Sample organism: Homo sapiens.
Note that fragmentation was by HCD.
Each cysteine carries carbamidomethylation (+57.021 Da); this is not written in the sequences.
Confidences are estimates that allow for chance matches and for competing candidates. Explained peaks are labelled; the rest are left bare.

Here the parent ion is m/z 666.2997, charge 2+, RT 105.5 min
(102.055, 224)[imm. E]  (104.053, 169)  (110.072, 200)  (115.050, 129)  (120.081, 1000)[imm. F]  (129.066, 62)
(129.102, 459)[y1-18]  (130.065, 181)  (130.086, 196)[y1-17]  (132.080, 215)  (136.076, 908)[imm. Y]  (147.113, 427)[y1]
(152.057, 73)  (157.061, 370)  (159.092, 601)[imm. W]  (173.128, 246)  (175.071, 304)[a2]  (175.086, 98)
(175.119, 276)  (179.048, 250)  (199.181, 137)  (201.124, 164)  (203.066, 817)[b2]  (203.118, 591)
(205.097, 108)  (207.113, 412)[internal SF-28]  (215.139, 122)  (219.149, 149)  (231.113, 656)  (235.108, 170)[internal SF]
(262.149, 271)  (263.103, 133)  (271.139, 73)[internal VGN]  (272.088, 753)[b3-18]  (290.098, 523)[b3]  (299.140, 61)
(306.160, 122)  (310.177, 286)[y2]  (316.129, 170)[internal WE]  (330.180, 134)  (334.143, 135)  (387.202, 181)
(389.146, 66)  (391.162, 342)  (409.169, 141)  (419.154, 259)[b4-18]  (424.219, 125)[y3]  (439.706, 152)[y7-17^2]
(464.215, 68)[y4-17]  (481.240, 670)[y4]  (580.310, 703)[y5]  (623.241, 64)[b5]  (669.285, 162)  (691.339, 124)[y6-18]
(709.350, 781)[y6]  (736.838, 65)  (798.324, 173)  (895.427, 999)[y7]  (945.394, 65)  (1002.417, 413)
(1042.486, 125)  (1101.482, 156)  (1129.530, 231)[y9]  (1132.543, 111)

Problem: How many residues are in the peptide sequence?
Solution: 11 residues in total.

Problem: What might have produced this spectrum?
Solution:
1. SDSFWEVGNYK (prob. 0.99)

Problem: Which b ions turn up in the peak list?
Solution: b2, b3 and b5.